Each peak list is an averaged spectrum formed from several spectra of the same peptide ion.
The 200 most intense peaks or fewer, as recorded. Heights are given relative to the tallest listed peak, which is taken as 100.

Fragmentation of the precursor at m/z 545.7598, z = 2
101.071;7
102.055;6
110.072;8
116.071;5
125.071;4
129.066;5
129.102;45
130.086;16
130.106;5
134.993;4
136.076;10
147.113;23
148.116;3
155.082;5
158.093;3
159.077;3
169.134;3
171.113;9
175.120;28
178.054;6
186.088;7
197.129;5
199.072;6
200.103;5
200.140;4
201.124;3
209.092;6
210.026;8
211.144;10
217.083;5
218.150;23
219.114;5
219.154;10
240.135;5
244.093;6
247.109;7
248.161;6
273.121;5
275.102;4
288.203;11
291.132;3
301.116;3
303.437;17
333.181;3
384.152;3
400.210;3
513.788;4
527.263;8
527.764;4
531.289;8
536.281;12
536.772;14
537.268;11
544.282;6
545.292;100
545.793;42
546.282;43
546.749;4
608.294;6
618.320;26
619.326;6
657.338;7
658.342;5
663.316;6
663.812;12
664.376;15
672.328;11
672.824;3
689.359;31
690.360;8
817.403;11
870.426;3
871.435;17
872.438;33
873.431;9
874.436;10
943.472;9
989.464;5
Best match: TN(deam)GQASNELR [almost certain, 99%]
Matched intensity: 21% | From protein: Transcriptional regulatory protein QseB (qseB, P52076) | Position in protein: 119-128
Annotation: 101.071 [imm Q] | 102.055 [imm E] | 158.093 [y1-NH3] | 175.120 [y1] | 199.072 [b2-H2O] | 217.083 [b2] | 273.121 [ASN internal] | 288.203 [y2] | 301.116 [N(deam)GQ internal] | 384.152 [b4-H2O] | 531.289 [y4] | 618.320 [y5] | 619.326 [y5 13C] | 672.328 [y6-NH3] | 689.359 [y6] | 690.360 [y6 13C] | 874.436 [y8] | 989.464 [y9]

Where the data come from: Sample organism: Escherichia coli. The fragmentation method was HCD.